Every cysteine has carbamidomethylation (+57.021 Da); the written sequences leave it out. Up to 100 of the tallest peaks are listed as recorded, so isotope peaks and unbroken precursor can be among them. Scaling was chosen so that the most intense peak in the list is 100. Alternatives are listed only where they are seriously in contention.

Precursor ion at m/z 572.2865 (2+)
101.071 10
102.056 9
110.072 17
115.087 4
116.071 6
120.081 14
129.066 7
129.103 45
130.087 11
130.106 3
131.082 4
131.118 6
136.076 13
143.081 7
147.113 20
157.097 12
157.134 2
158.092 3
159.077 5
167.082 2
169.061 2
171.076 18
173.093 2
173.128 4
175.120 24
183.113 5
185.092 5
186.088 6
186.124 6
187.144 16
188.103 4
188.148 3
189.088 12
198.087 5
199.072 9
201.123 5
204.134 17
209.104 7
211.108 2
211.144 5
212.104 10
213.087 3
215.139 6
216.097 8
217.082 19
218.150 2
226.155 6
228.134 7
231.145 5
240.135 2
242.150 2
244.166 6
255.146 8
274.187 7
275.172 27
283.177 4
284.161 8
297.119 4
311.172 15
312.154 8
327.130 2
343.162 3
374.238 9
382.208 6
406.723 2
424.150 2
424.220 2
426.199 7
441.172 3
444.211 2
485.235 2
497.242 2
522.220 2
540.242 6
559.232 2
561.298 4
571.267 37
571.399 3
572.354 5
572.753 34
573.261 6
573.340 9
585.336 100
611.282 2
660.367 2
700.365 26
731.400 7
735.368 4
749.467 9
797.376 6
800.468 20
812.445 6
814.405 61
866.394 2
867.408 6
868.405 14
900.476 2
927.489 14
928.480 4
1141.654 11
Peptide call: N[Deamidated]TINDPNVAGK (prob. 0.95)
Formula: C47H78N14O19
Precursor error: +1.5 ppm
Matched intensity: 52%
Cleavages seen: 8 of 10
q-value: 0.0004
Stretches of unproven order: N1-T2, P6-N7
Peak labels: 147.113 y1 | 204.134 y2 | 275.172 y3 | 374.238 y4 | 585.336 y6 | 700.365 y7 | 814.405 y8 | 927.489 y9 | 217.082 b2 | 444.211 b4 | 559.232 b5 | 129.103 y1-H2O | 130.087 y1-NH3 | 186.124 y2-H2O | 797.376 y8-NH3 | 199.072 b2-H2O | 312.154 b3-H2O | 426.199 b4-H2O | 189.088 a2 | 101.071 int. AG-CO | 129.066 int. AG | 185.092 int. DP-CO | 187.144 int. TI-CO | 212.104 int. PN | 213.087 int. DP | 215.139 int. TI | 228.134 int. IN | 311.172 int. PNV | 327.130 int. NDP | 343.162 int. IND | 382.208 int. PNVA | 441.172 int. NDPN | 130.106 y1-H2O iso1 | 188.148 int. TI-CO iso1

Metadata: The analysed material came from Trypanosoma brucei. Sample details: material: cells; time: bloodstream form. Proteolysis: trypsin. MS/MS acquired on Q Exactive. Note that fragments of known charge are reported as if singly charged.